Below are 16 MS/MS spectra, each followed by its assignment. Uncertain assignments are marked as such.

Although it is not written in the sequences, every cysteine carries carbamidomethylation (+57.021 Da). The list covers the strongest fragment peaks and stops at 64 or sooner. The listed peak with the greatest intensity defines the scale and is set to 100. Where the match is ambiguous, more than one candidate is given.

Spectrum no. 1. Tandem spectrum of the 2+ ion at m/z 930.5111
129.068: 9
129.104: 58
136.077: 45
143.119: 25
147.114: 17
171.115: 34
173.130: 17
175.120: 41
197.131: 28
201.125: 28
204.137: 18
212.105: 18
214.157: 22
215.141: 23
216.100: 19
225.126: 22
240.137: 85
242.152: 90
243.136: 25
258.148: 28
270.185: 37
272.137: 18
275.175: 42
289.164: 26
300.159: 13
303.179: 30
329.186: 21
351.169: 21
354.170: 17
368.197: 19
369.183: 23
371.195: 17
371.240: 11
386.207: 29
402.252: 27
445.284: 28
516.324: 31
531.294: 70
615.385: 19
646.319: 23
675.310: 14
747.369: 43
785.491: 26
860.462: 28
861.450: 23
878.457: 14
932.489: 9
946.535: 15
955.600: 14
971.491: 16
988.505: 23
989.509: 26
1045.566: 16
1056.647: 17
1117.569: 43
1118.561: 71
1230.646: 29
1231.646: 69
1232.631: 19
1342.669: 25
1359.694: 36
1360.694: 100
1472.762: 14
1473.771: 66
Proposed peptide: [+42.0106]-ISQT[+79.9663]KPVIAGKDLVLR
Match probability: 98%
Modifications: acetylation on the N-terminus and phosphorylation on T4; Error: -11.0 ppm; Observed mass: 1859.008 Da; Residues whose order the peaks leave open: I1-S2, T4-I8, A9-G10, V14-L15
Fragment matches: [(175.120, "y1"), (615.385, "y5"), (243.136, "b2"), (371.195, "b3"), (989.509, "b8"), (1117.569, "b10"), (1360.694, "b12"), (1473.771, "b13"), (225.126, "b2-18"), (354.170, "b3-17"), (971.491, "b8-18"), (1342.669, "b12-18"), (215.141, "a2"), (242.152, "internal IAG")]

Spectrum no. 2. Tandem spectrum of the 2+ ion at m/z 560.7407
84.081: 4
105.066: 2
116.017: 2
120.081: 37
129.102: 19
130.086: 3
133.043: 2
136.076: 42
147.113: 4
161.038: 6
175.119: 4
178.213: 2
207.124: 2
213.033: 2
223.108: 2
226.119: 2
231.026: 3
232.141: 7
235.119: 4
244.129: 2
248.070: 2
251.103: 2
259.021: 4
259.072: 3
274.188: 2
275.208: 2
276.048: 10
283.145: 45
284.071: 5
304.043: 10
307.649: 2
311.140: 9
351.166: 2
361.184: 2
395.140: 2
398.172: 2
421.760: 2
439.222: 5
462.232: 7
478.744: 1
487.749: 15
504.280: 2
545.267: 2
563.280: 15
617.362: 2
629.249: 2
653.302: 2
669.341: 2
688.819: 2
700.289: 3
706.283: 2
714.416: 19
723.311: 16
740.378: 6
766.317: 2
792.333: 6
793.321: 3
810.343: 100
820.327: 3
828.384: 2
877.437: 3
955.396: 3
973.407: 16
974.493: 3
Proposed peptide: no confident match
Observed mass: 1119.467 Da

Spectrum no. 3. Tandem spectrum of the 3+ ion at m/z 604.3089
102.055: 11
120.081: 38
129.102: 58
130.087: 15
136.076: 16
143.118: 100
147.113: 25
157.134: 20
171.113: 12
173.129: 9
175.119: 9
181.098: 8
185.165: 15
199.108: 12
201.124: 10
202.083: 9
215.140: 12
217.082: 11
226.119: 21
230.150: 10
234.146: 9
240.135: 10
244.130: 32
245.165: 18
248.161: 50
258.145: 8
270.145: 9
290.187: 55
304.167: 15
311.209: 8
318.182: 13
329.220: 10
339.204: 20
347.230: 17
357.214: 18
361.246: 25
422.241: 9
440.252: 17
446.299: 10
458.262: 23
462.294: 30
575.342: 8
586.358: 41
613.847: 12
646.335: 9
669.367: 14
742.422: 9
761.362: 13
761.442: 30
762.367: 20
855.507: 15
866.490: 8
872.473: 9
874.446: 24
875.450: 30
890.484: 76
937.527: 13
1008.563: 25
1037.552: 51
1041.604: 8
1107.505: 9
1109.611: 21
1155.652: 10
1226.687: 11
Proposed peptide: none found
Observed mass: 1809.905 Da

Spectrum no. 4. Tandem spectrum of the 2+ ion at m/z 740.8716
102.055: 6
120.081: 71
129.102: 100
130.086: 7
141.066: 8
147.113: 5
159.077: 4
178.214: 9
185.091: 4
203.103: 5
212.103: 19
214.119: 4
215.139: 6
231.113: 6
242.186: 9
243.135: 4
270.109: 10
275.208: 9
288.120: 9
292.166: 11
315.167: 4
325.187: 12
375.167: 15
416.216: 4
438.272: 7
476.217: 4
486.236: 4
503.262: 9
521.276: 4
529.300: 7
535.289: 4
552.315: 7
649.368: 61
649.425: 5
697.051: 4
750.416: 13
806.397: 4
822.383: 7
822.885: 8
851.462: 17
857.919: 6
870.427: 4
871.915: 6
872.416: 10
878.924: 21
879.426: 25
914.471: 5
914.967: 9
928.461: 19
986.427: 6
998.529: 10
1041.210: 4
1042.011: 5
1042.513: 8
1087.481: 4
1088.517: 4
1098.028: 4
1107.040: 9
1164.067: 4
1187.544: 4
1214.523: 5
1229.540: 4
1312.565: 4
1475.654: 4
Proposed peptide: none found
Observed mass: 1479.729 Da

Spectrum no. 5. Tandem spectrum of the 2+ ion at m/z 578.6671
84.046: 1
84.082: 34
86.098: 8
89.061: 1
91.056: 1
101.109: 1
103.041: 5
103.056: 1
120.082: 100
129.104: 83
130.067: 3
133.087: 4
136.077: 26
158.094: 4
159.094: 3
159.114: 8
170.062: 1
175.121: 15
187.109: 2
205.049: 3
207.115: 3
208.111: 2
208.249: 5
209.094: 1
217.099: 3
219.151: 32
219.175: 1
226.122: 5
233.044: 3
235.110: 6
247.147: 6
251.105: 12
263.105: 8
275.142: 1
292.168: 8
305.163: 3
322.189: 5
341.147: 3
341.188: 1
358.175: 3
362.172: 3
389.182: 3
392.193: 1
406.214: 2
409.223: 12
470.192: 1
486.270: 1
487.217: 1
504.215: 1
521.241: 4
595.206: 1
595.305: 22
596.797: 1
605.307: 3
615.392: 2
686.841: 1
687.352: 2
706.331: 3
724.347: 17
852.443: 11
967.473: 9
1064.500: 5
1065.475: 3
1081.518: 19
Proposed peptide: no confident match
Observed mass: 1155.320 Da

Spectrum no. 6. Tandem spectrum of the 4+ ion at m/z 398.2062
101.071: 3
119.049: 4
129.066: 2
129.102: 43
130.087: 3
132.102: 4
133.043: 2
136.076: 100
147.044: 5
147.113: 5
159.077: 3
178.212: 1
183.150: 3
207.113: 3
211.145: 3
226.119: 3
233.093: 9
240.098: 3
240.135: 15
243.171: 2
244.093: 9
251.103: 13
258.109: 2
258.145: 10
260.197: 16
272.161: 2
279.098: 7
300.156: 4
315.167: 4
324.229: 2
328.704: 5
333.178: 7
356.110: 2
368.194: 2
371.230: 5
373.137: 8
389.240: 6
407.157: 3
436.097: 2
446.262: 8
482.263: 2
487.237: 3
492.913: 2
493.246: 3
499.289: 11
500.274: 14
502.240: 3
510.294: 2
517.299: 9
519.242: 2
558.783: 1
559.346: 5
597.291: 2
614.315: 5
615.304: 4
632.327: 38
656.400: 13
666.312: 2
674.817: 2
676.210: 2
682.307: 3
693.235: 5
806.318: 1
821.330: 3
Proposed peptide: no confident match
Observed mass: 1588.796 Da

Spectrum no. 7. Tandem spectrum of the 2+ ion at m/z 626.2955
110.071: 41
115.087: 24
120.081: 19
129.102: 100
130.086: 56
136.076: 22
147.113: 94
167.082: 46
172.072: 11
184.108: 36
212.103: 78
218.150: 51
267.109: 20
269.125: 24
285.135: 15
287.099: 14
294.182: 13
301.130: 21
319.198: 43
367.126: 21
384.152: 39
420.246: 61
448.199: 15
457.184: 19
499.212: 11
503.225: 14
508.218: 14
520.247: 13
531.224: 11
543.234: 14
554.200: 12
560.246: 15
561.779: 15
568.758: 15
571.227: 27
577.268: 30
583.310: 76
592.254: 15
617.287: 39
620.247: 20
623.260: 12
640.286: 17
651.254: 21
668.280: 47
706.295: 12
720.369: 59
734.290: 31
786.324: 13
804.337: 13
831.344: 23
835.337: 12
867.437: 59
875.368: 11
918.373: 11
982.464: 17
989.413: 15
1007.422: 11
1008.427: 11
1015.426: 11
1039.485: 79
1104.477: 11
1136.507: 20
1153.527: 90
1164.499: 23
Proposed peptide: unknown
Observed mass: 1250.576 Da

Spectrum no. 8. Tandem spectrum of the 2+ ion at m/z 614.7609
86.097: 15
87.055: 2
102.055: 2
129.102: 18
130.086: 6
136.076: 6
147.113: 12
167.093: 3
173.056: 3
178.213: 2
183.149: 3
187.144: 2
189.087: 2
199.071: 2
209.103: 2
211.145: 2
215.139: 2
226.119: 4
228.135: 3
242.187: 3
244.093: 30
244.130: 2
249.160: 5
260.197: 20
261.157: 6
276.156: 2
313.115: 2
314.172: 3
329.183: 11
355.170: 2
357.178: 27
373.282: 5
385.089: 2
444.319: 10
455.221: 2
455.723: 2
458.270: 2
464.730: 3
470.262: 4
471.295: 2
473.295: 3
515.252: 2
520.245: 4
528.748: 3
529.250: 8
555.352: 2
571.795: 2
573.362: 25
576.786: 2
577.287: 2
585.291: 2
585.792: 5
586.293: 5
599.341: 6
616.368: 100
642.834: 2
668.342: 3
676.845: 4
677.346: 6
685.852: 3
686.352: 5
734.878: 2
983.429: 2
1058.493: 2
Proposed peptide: none found
Observed mass: 1227.507 Da

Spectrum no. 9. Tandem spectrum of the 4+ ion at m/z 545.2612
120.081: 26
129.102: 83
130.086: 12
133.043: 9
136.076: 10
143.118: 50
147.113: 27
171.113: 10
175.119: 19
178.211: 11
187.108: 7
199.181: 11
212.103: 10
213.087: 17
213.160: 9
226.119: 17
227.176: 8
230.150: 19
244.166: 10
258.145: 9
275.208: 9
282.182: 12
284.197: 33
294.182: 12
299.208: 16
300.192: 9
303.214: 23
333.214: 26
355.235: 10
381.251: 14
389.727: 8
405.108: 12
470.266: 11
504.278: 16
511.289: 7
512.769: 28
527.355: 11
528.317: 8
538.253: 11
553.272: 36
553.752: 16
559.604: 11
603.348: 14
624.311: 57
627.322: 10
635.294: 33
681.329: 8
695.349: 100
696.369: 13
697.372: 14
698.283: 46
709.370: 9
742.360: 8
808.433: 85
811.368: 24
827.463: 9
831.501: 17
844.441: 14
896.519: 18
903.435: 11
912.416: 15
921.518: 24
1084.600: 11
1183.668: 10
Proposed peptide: unknown
Observed mass: 2177.016 Da

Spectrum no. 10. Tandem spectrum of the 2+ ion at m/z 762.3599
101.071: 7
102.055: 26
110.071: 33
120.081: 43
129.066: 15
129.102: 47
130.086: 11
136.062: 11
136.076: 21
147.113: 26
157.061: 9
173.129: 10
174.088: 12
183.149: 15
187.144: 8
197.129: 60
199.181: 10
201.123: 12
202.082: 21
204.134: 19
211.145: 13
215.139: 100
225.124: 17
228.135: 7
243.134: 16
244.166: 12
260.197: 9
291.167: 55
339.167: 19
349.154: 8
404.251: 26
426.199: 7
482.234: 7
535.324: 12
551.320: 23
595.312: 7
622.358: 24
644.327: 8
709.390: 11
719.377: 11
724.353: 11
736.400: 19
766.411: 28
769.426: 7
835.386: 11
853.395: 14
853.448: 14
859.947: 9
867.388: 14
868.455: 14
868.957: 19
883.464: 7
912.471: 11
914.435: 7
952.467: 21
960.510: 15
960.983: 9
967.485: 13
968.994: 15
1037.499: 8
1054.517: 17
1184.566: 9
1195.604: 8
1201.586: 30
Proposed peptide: IQFS[+79.9663]NSGSAFISGK isolated at M+1
Match probability: 60%
Competing matches: IQ[+0.9840]FS[+79.9663]NSGSAFISGK 20%; IQFS[+79.9663]N[+0.9840]SGSAFISGK 15%
Deamidation and a 13C precursor both add about 1 Da.
Observed mass: 1522.705 Da (M+1 peak)
Fragment matches, assuming the first: [(147.113, "y1"), (204.134, "y2"), (291.167, "y3"), (404.251, "y4"), (551.320, "y5"), (622.358, "y6"), (709.390, "y7"), (766.411, "y8"), (853.448, "y9"), (967.485, "y10"), (129.102, "y1-18"), (130.086, "y1-17"), (225.124, "b2-17"), (101.071, "Imm-Q"), (120.081, "Imm-F")]

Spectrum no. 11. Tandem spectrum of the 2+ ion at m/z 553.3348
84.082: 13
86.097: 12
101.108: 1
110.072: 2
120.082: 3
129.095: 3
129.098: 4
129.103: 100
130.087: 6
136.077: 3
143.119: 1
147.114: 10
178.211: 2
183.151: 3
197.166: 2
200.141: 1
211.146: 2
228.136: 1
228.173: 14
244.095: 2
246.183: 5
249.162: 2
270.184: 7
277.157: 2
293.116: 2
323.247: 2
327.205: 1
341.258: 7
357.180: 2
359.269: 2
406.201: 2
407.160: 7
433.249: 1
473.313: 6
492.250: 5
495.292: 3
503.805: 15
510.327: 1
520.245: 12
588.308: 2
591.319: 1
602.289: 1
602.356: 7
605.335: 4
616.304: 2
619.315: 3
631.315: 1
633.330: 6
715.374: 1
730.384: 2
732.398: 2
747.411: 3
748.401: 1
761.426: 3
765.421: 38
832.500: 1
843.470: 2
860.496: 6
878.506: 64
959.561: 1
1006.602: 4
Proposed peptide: VKLT[+79.9663]PKVLK
Match probability: 95%
Modifications: phosphorylation on T4; Error: -11.0 ppm; Observed mass: 1104.655 Da; Residues whose order the peaks leave open: T4-P5, V7-L8
Fragment matches: [(147.114, "y1"), (359.269, "y3"), (765.421, "y6"), (878.506, "y7"), (1006.602, "y8"), (503.805, "y8^2+"), (228.173, "b2"), (341.258, "b3"), (619.315, "b5"), (747.411, "b6"), (959.561, "b8"), (129.103, "y1-18"), (130.087, "y1-17"), (748.401, "y6-17"), (860.496, "y7-18"), (495.292, "y8-17^2+"), (211.146, "b2-17"), (323.247, "b3-18"), (602.289, "b5-17"), (730.384, "b6-17"), (591.319, "a5"), (520.245, "internal KLT[+79.9663]P"), (84.082, "Imm-K-17"), (86.097, "Imm-L/I"), (101.108, "Imm-K")]

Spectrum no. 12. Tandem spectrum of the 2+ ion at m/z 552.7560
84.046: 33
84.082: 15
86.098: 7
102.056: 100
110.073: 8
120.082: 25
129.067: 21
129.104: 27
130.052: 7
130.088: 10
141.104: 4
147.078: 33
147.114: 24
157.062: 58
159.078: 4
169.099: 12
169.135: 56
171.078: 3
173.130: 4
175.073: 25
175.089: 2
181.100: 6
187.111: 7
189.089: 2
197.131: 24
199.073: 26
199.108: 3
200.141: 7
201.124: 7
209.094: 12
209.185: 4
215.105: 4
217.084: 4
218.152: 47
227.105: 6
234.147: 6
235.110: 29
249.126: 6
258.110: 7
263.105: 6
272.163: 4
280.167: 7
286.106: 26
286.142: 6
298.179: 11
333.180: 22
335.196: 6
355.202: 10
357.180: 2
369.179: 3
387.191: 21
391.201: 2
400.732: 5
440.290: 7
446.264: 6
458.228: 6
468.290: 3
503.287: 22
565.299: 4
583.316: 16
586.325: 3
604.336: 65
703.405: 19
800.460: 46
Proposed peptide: no reliable match
Observed mass: 1103.497 Da

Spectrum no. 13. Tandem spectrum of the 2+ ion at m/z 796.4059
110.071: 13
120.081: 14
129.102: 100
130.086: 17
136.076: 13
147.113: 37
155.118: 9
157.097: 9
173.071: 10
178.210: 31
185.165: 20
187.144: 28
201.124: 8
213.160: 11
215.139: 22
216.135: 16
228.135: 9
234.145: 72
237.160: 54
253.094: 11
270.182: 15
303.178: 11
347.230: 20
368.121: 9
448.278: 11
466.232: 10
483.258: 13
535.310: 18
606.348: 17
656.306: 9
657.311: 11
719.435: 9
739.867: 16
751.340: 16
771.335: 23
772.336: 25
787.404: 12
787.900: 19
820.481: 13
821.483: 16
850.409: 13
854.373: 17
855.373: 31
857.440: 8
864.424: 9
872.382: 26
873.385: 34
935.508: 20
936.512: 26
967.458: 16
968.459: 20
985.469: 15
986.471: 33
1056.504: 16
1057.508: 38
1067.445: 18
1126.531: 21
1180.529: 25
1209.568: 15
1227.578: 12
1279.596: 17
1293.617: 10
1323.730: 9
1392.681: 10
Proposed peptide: no peptide assigned
Observed mass: 1590.797 Da

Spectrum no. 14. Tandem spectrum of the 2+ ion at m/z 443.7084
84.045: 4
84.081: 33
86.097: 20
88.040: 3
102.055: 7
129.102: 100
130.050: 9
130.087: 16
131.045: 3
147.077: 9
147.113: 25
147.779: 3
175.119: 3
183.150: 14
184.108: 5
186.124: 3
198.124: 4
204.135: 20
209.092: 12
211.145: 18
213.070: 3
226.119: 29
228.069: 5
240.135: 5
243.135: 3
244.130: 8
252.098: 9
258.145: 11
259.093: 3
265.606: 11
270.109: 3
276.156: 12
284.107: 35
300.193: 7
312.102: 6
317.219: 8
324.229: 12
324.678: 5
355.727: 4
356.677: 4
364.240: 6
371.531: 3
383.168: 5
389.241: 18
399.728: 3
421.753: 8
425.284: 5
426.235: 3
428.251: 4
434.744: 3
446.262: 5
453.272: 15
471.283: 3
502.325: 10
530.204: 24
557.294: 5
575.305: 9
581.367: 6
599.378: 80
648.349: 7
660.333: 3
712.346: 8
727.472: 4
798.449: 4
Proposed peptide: not identified
Observed mass: 885.402 Da

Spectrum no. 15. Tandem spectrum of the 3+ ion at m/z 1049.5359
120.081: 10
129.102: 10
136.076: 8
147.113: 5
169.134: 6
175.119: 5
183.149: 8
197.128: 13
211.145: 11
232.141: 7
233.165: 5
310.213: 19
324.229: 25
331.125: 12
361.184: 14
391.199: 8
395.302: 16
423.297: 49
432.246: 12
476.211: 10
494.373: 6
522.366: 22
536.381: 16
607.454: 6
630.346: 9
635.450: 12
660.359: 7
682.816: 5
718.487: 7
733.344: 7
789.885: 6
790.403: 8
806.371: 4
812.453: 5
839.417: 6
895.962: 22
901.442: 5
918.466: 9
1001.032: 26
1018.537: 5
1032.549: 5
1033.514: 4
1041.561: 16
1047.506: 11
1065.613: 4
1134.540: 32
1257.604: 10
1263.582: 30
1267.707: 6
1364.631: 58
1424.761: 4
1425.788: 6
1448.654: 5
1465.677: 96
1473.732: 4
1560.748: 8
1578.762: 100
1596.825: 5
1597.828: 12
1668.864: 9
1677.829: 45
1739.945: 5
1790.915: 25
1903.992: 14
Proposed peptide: QIREFGS[+79.9663]FVPILVLTTESEQSKVDEGR isolated at M+2
Match probability: 90%
Competing matches: Q[+0.9840]IREFGS[+79.9663]FVPILVLTTESEQSKVDEGR isolated at M+1 5%
Deamidation and a 13C precursor both add about 1 Da.
Modifications: phosphorylation on S7; Observed mass: 3145.586 Da (M+2 peak); Residues whose order the peaks leave open: Q1-V9, S21-V23
Fragment matches, assuming the first: [(175.119, "y1"), (232.141, "y2"), (361.184, "y3"), (476.211, "y4"), (790.403, "y7"), (918.466, "y8"), (1047.506, "y9"), (1134.540, "y10"), (1263.582, "y11"), (1364.631, "y12"), (682.816, "y12^2+"), (1465.677, "y13"), (733.344, "y13^2+"), (1578.762, "y14"), (789.885, "y14^2+"), (1677.829, "y15"), (839.417, "y15^2+"), (1790.915, "y16"), (895.962, "y16^2+"), (1903.992, "y17"), (1001.032, "y18^2+"), (901.442, "y8-17"), (1448.654, "y13-17"), (1560.748, "y14-18"), (1041.561, "y19-18^2+"), (169.134, "internal VP-28"), (183.149, "internal PI-28"), (197.128, "internal VP"), (211.145, "internal PI"), (310.213, "internal VPI"), (324.229, "internal PIL"), (423.297, "internal VPIL"), (536.381, "internal PILVL"), (120.081, "Imm-F")]

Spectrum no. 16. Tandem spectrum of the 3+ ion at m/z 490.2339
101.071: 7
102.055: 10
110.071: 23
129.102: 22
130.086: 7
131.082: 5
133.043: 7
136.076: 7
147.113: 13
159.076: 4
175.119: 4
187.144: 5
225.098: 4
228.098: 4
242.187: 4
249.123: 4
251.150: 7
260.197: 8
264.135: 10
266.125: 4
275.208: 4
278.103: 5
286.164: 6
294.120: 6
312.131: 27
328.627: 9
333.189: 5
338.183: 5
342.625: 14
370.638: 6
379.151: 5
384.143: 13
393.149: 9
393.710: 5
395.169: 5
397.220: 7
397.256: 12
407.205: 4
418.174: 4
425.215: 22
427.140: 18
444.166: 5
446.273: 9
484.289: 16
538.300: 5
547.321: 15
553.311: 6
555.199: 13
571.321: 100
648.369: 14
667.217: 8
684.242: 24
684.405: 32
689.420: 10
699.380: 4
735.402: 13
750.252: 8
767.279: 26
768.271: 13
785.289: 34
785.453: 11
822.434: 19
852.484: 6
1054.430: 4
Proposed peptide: no confident match
Observed mass: 1467.680 Da

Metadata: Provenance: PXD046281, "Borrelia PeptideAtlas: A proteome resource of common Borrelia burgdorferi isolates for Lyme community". Organism of origin: Borreliella burgdorferi.